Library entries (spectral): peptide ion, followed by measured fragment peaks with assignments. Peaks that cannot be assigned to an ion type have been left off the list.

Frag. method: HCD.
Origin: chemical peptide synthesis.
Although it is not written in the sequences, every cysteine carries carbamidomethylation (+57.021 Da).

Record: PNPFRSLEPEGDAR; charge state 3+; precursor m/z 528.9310
120.081 (1) "Imm-F"
175.120 (2) "y1"
184.108 (7) "a2"
212.103 (27) "b2"
246.156 (18) "y2"
322.654 (13) "y6++"
399.150 (2) "internal PEGD"
418.205 (3) "y4"
458.566 (2) "y12+++"
471.246 (5) "b8++"
496.580 (1) "y13+++"
547.244 (2) "y5"
565.282 (1) "y10++"
638.818 (2) "y11++"
644.300 (15) "y6"
670.316 (3) "b12++"
678.339 (2) "y12-H2O++"
678.835 (3) "y12-NH3++"
682.334 (1) "b6-NH3"
687.344 (100) "y12++"
730.389 (5) "internal PFRSLE"
735.854 (3) "y13-NH3++"
744.366 (17) "y13++"
773.339 (1) "y7"
795.418 (2) "b7-NH3"
924.457 (2) "b8-NH3"
941.487 (4) "b8"
Reliability: 0.99

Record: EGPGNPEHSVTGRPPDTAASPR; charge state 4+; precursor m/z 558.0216
110.071 (29) "Imm-H"
127.087 (6) "internal GP-CO"
155.081 (11) "internal GP"
159.076 (4) "a2"
169.061 (7) "b2-H2O"
175.119 (5) "y1"
199.107 (8) "internal PE-CO"
225.098 (6) "internal HS"
227.103 (9) "internal PE"
249.099 (5) "internal EH-H2O"
255.145 (8) "y2-NH3"
266.114 (18) "b3-H2O"
267.109 (8) "internal EH"
269.124 (34) "internal PGN"
272.171 (4) "y2"
315.177 (4) "internal TGR"
323.135 (13) "b4-H2O"
364.162 (8) "internal PEH"
430.244 (5) "y4"
456.232 (10) "y9++"
501.278 (7) "y5"
511.507 (4) "y20++++"
516.934 (38) "y15+++"
554.286 (4) "y11-NH3++"
562.794 (14) "y11++"
592.299 (33) "y17+++"
602.325 (25) "y6"
613.318 (60) "y12++"
649.323 (9) "y19+++"
662.852 (40) "y13++"
681.672 (5) "y20+++"
682.003 (7) "y20+++ M+1"
697.364 (8) "y14-H2O++"
706.368 (100) "y14++"
765.887 (6) "y15-H2O++"
766.392 (8) "y15-H2O++ M+1"
774.898 (41) "y15++"
814.411 (5) "y8"
830.413 (6) "y16-H2O++"
839.424 (11) "y16++"
887.946 (12) "y17++"
911.460 (18) "y9"
Reliability: 0.99

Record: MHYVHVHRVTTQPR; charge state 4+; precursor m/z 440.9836
110.071 (23) "Imm-H"
136.076 (8) "Imm-Y"
173.128 (8) "internal VT-CO"
175.118 (7) "y1"
201.122 (6) "internal VT"
241.111 (5) "a2"
269.106 (21) "b2"
272.171 (6) "y2"
301.128 (5) "internal HY"
334.652 (10) "b5++"
365.216 (11) "y9+++"
408.224 (62) "y13++++"
408.474 (45) "y13++++ M+1"
410.900 (23) "y10+++"
429.245 (6) "y7++"
436.728 (12) "prec-NH3++++"
436.979 (10) "prec-NH3++++ M+1"
443.920 (8) "y11+++"
497.781 (51) "y8++"
498.278 (66) "y12+++"
531.246 (7) "b4"
543.963 (100) "y13+++"
547.315 (40) "y9++"
615.846 (24) "y10++"
665.381 (21) "y11++"
668.298 (6) "b5"
746.908 (17) "y12++"
Reliability: 0.99

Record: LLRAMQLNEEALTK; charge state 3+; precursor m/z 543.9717
129.103 (36) "y1-H2O"
130.087 (11) "y1-NH3"
147.113 (24) "y1"
199.181 (20) "a2"
227.176 (7) "b2"
244.093 (8) "internal NE"
248.161 (30) "y2"
357.213 (14) "b6++"
361.244 (16) "y3"
383.279 (8) "b3"
432.283 (26) "y4"
444.173 (11) "internal NEEA"
454.315 (7) "b4"
557.359 (10) "a5"
561.325 (24) "y5"
585.356 (43) "b5"
672.358 (10) "y6-H2O"
685.415 (10) "a6"
690.369 (42) "y6"
693.858 (7) "y12-NH3++"
702.377 (12) "y12++"
713.414 (100) "b6"
750.398 (7) "y13-NH3++"
758.911 (9) "y13++"
787.385 (20) "y7-NH3"
804.410 (53) "y7"
826.502 (16) "b7"
900.476 (7) "y8-NH3"
917.494 (17) "y8"
Reliability: 0.99